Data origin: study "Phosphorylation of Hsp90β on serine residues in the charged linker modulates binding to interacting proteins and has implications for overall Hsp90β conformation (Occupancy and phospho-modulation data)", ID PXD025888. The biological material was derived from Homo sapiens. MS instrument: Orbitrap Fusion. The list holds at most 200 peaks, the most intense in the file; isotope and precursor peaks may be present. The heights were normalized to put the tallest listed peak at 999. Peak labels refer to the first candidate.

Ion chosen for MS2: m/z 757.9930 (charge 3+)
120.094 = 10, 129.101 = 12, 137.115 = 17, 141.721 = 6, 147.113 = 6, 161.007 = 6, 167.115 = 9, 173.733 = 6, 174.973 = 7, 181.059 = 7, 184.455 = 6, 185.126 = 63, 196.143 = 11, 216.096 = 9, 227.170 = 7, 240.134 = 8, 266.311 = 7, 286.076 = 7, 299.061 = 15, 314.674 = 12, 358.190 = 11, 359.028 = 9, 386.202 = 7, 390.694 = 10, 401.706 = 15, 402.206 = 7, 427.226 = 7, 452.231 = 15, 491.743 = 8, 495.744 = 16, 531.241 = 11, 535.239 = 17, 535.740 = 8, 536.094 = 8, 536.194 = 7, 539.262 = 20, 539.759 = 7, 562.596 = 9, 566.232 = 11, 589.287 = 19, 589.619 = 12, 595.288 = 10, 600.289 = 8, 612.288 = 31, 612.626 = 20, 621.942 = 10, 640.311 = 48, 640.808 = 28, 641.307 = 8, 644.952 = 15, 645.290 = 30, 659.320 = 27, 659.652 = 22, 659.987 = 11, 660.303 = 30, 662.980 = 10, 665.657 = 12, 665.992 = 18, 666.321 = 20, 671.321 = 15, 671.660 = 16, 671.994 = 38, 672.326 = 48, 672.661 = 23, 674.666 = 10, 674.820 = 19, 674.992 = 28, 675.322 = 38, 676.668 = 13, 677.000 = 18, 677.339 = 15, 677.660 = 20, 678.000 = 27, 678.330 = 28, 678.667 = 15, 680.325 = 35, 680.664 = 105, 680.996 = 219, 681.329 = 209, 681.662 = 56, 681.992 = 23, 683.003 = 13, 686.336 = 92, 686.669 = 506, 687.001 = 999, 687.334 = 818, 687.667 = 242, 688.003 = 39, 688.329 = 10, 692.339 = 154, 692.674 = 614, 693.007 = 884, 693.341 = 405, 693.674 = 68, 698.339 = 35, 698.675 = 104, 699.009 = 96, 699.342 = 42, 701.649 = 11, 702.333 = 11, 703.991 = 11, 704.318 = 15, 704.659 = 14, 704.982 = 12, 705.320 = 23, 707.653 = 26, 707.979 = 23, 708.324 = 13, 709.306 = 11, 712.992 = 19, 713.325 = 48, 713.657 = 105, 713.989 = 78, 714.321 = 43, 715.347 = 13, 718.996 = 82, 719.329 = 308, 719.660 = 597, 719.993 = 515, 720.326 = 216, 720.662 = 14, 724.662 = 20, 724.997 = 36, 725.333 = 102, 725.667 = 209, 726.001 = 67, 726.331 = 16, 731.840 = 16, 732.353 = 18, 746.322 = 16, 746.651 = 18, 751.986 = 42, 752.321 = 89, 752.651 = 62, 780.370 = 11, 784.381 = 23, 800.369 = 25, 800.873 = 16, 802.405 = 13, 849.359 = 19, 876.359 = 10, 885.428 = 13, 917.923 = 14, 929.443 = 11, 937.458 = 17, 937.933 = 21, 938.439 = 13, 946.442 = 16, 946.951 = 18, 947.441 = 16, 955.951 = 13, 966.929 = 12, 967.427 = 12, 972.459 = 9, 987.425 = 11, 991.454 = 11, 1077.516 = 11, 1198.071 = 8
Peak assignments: none
Peptide matches: not identified
Precursor neutral mass: 2270.957 Da